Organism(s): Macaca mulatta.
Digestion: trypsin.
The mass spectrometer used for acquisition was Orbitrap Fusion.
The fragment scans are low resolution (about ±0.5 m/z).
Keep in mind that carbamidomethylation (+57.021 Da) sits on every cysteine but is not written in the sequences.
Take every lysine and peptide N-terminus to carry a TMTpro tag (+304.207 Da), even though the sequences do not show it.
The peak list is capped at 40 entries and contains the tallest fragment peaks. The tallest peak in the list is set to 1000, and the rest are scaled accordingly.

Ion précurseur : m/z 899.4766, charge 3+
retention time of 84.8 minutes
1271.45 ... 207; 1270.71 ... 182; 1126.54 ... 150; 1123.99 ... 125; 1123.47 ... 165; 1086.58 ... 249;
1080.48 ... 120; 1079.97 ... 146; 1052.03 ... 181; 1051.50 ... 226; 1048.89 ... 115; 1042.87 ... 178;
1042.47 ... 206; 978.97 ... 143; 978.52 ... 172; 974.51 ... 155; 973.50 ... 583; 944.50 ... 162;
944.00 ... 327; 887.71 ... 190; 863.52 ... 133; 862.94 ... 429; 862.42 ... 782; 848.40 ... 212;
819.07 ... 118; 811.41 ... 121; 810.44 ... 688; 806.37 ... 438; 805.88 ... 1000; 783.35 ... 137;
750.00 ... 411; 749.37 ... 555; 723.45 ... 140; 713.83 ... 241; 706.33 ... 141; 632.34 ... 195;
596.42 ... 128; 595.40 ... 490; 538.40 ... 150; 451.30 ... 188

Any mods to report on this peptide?
No modifications to list.

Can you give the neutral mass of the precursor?
Computed: 2695.408 Da. Method: (m/z − 1.00728) × 3.

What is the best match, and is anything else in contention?
VVETDYDHYALLYSQGSK
Estimated confidence: very high, 99%
Other possibilities: none in contention

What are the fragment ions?
  451.30 y1
  538.40 y2
  595.40 y3
  596.42 y3 M+1
  632.34 b3
  706.33 y4-NH3
  713.83 b9(2+)
  723.45 y4
  749.37 b10(2+)
  805.88 b11(2+)
  810.44 y5
  811.41 y5 M+1
  848.40 b5
  862.42 b12(2+)
  944.00 b13(2+)
  973.50 y6
  974.51 y6 M+1
  978.52 b14-H2O(2+)
  1042.47 b15-H2O(2+)
  1051.50 b15(2+)
  1079.97 b16(2+)
  1086.58 y7
  1123.47 b17(2+)
  1126.54 b7
  1270.71 y9

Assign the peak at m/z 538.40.
The peak at m/z 538.40 belongs to y2, i.e. the last 2 residues (SK), charge 1+.

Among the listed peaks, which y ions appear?
y1, y2, y3, y4, y5, y6, y7 and y9.